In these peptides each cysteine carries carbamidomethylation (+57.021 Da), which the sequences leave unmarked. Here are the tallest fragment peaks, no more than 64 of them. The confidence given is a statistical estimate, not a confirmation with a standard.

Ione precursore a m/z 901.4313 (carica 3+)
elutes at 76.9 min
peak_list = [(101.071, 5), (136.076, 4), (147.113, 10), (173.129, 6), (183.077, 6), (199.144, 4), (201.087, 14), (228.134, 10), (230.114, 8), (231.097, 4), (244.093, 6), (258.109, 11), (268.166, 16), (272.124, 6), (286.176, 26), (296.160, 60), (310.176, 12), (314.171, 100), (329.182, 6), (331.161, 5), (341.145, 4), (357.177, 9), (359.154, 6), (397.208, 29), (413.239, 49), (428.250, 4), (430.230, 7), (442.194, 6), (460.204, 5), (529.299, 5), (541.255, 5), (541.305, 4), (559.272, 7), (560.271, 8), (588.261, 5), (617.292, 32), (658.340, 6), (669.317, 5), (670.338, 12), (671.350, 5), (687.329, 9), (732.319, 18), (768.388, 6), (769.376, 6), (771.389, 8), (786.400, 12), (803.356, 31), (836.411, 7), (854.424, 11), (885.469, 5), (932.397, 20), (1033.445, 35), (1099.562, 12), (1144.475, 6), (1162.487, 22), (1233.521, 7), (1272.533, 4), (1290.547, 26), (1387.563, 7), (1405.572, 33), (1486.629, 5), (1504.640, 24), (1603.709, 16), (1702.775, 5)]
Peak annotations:
m/z 101.071: imm Q
m/z 136.076: imm Y
m/z 147.113: y1
m/z 183.077: b2-H2O
m/z 199.144: internal VV
m/z 201.087: b2
m/z 228.134: internal VQ
m/z 230.114: internal TQ
m/z 231.097: internal ET
m/z 244.093: internal DGA
m/z 258.109: internal QE
m/z 272.124: y4-NH3++
m/z 286.176: a3
m/z 296.160: b3-H2O
m/z 310.176: y2
m/z 314.171: b3
m/z 329.182: internal TQV
m/z 331.161: internal TTQ
m/z 341.145: internal QET-H2O
m/z 357.177: internal VQE
m/z 359.154: internal QET
m/z 397.208: y3
m/z 413.239: b4
m/z 428.250: internal SIVQ
m/z 430.230: internal TTQV
m/z 460.204: internal QETT
m/z 560.271: y4
m/z 617.292: y5
m/z 670.338: b6
m/z 732.319: y6
m/z 771.389: b7
m/z 803.356: y7
m/z 854.424: b8-H2O
m/z 932.397: y8
m/z 1033.445: y9
m/z 1099.562: b10
m/z 1144.475: y10-H2O
m/z 1162.487: y10
m/z 1233.521: y11
m/z 1272.533: y12-H2O
m/z 1290.547: y12
m/z 1387.563: y13-H2O
m/z 1405.572: y13
m/z 1486.629: y14-H2O
m/z 1504.640: y14
m/z 1603.709: y15
m/z 1702.775: y16
Sequence: (ac)-ASIVQETTQVVVDGAETEADGYSYK
Conf.: very strong, 99%
Chemical formula: C116H180N28O46
Calculated mass: 2701.2607 Da
Error: +4.2 ppm
Bond coverage: 21 of 24
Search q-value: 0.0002
Source protein: Uncharacterized protein LOC116306425 isoform X1 (LOC116306425, A0A6P8IYU9)
Neutral mass: 2701.272 Da
Stretches of unproven order: A1-S2, Q5-E6, T8-Q9

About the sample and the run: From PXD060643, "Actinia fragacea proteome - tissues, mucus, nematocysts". The sample under study is from Actinia fragacea. Sample details: extract: SDT buffer protein extract, trypsin digest. Peptides were produced with trypsin as the protease. Data were collected with HCD fragmentation on Q Exactive HF.